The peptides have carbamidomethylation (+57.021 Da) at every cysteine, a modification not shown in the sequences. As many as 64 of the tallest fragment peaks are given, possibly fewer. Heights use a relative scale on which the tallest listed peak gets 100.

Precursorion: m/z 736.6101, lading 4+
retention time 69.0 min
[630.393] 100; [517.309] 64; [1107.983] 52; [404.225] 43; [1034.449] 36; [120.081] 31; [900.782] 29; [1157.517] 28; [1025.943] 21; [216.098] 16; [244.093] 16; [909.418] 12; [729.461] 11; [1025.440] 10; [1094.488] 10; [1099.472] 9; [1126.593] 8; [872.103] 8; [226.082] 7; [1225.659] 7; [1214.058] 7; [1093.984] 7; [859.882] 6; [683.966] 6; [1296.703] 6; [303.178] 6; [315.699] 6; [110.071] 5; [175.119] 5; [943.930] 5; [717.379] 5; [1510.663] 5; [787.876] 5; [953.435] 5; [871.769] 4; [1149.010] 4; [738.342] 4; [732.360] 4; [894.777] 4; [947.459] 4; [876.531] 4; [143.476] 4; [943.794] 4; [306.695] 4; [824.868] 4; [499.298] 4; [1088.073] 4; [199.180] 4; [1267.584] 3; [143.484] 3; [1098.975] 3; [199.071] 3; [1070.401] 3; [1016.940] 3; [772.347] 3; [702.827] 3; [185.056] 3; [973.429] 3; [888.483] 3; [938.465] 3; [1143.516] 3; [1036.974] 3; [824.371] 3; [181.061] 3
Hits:
- NESGEDHSVDVELVHAVSM(diox)FVILTQR | 90%
Mods: dioxidation on M19
Chemical formula: C125H199N35O45S
Calculated mass: 2942.4080 Da
Bond coverage: 16 of 25
Protein: Condensin complex subunit 1 (dpy-28, Q9U2M1)
Protein positions: 135-160
Taxon: Caenorhabditis elegans
Measured neutral mass: 2942.411 Da
Order not shown by the fragments: G4-H7, S8-D10, V11-V14, S18-M19
Assignments:
[630.393] 100 "y5+"; [517.309] 64 "y4+"; [1107.983] 52 "b20++"; [404.225] 43 "y3+"; [1034.449] 36 "b19++"; [120.081] 31 "Imm-F"; [900.782] 29 "y24+++"; [1157.517] 28 "b21++"; [1025.943] 21 "b19-NH3++"; [216.098] 16 "a2+"; [244.093] 16 "b2+"; [909.418] 12 "b17++"; [729.461] 11 "y6+"; [1025.440] 10 "b19-H2O++"; [1094.488] 10 "?"; [1099.472] 9 "b20-NH3++"; [1126.593] 8 "y9+"; [872.103] 8 "y23+++ 13C"; [226.082] 7 "b2-H2O+"; [1225.659] 7 "y10+"; [1214.058] 7 "b22++"; [1093.984] 7 "?"; [859.882] 6 "b16++"; [683.966] 6 "?"; [1296.703] 6 "y11+"; [303.178] 6 "y2+"; [315.699] 6 "y5++"; [110.071] 5 "Imm-H"; [175.119] 5 "y1+"; [943.930] 5 "b18-H2O++"; [717.379] 5 "y12++"; [1510.663] 5 "b14+"; [787.876] 5 "?"; [953.435] 5 "?"; [871.769] 4 "y23+++"; [1149.010] 4 "b21-NH3++"; [738.342] 4 "?"; [732.360] 4 "?"; [894.777] 4 "?"; [947.459] 4 "?"; [876.531] 4 "y7+"; [143.476] 4 "?"; [943.794] 4 "y25+++"; [306.695] 4 "y5-H2O++"; [824.868] 4 "b15++ 13C"; [499.298] 4 "y4-H2O+"; [1088.073] 4 "y19++"; [199.180] 4 "?"; [1267.584] 3 "?"; [143.484] 3 "?"; [1098.975] 3 "b20-H2O++"; [199.071] 3 "?"; [1070.401] 3 "b10+"; [1016.940] 3 "?"; [772.347] 3 "?"; [702.827] 3 "?"; [185.056] 3 "?"; [973.429] 3 "?"; [888.483] 3 "?"; [938.465] 3 "?"; [1143.516] 3 "?"; [1036.974] 3 "?"; [824.371] 3 "b15++"; [181.061] 3 "?"

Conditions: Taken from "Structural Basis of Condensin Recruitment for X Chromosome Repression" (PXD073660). The sample derives from Caenorhabditis elegans. The sample: treatment: BS3 cross-linking; dose: 0.5 mM BS3; extract: in-gel trypsin digest of cross-linked bands. Protein cleavage by trypsin. Data acquired on Orbitrap Ascend.